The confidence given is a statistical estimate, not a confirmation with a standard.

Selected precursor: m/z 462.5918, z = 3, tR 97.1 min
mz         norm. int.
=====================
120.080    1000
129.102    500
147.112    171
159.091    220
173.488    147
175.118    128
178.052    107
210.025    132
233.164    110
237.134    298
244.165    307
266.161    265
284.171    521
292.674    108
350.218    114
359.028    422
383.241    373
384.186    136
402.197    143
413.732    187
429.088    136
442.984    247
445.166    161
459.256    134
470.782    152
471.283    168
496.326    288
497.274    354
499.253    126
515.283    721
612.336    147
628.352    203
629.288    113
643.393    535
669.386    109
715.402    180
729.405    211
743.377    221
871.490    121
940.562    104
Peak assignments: imm. F = 120.08, y1-H2O = 129.10, y1 = 147.11, int. VH = 237.13, y2-H2O = 266.16, y2 = 284.17, int. IVH = 350.22, y3 = 383.24, b4-H2O = 384.19, b4 = 402.20, y4 = 496.33, b5-H2O = 497.27, b5 = 515.28, b6 = 612.34, y5 = 643.39, b7 = 743.38, y7 = 871.49
Ranked matches: {"DGTKIPMFIVHK": 0.98}
Calculated monoisotopic mass: 1384.7537 Da; Cleavages seen: 8 of 11; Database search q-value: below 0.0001; Observed mass: 1384.754 Da; Order not fixed by the main ion series: D1-K4

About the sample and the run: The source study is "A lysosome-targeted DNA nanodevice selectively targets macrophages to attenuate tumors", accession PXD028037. Source species: Mus musculus. Peptides were generated by digestion with trypsin. Fragmentation was carried out by HCD, with Orbitrap Fusion Lumos as the instrument.